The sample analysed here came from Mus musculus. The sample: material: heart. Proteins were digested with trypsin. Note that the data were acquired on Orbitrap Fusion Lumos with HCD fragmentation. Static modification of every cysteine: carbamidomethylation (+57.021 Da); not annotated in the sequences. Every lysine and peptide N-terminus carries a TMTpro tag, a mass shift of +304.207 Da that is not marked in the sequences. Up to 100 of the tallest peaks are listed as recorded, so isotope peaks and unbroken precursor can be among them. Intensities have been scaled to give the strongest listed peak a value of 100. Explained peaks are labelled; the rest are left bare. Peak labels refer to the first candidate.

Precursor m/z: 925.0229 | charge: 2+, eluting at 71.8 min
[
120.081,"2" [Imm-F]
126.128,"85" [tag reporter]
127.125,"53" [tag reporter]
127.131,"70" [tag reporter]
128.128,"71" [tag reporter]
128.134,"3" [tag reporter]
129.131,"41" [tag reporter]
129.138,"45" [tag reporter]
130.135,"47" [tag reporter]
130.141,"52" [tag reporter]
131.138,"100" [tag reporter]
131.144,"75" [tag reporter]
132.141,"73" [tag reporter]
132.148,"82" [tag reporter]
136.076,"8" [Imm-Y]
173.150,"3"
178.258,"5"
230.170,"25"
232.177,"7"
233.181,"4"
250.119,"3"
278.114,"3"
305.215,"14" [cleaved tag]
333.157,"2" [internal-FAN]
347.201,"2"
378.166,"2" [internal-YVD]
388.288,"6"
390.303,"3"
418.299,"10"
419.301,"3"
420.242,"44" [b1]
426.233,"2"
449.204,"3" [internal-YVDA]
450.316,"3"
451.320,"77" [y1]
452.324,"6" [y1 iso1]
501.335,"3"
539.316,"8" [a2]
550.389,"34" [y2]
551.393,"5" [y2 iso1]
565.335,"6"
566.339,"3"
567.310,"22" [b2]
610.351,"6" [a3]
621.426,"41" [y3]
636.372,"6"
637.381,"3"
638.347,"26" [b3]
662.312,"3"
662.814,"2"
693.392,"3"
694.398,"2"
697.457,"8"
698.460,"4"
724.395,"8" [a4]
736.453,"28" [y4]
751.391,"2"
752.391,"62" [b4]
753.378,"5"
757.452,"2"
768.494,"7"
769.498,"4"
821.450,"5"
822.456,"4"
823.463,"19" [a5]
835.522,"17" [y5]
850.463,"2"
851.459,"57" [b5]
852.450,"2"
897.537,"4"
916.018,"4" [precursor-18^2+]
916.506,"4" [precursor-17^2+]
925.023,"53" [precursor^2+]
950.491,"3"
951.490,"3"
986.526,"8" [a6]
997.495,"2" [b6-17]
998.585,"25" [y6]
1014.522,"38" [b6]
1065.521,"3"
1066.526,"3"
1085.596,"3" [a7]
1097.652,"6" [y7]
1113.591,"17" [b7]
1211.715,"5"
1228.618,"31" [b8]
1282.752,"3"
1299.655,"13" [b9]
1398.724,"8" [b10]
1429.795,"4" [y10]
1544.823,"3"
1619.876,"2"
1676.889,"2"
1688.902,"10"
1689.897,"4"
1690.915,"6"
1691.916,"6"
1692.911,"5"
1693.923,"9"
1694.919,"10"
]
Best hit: DFANVYVDAVK (high, 99%)
Formula: C73[13C]14H135N15[15N]4O24; Cleavages seen: 10 of 10; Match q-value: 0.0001; Protein match: Apolipoprotein A-I (Apoa1, Q00623); Protein positions: 36-46; Residues the ladder does not order: none
Likely also present: LM(ox)AGQEDSNGCINYEAFVK/3 at m/z 924.13, with b2 565.34, b3 636.37, b4 693.39, y3 697.46, y4 768.49, b5 821.45, y5 897.54, b6 950.49, b7 1065.52